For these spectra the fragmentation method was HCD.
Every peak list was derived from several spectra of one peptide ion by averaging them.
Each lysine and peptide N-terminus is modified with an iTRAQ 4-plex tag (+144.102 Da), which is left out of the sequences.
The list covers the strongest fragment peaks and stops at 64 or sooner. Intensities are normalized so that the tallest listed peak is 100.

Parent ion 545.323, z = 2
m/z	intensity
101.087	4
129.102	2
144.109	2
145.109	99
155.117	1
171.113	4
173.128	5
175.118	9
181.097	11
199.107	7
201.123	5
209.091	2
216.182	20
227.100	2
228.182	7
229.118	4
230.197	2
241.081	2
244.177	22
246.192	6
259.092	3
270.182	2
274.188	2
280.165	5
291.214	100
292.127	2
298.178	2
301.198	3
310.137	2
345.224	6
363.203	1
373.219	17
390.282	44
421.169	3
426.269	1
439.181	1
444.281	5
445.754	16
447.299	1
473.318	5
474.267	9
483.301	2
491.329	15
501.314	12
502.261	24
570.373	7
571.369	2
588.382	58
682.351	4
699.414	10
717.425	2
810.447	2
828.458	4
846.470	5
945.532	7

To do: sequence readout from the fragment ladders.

Taking the precursor at m/z 545.323 with its charge of 2+, we get a neutral mass of 1088.631 Da.

The y ions, taken from the C-terminus, build up from water plus a proton (19.018):
y1 291.214: +272.196 = K(+144.10)
y2 390.282: +99.068 = V
y3 491.329: +101.047 = T
y4 588.382: +97.053 = P
y5 717.425: +129.043 = E
y6 846.470: +129.045 = E
Gap between the last y ion and the whole peptide (MH+): 243.17 = V with the terminal +144.10

b ladder, read from the N-terminal end, beginning with a proton (1.007):
b1 244.177: +243.170 = V with the terminal +144.10
b2 373.219: +129.042 = E
b3 502.261: +129.042 = E

The match is the peptide VEEPTVK. Its calculated mass is 1088.632 Da.

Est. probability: 99%
Peak labels: 145.109 [cleaved tag], 171.113 [internal PT-CO], 173.128 [internal TV-CO], 181.097 [internal PT-H2O], 199.107 [internal PT], 201.123 [internal TV], 209.091 [internal EP-H2O], 216.182 [a1+], 227.100 [internal EP], 241.081 [internal EE-H2O], 244.177 [b1+], 259.092 [internal EE], 274.188 [y1-NH3+], 280.165 [internal PTV-H2O], 291.214 [y1+], 298.178 [internal PTV], 345.224 [a2+], 373.219 [b2+], 390.282 [y2+], 473.318 [y3-H2O+], 474.267 [a3+], 491.329 [y3+], 502.261 [b3+], 570.373 [y4-H2O+], 571.369 [y4-H2O+ M+1], 588.382 [y4+], 682.351 [b5-H2O+], 699.414 [y5-H2O+], 717.425 [y5+], 828.458 [y6-H2O+], 846.470 [y6+]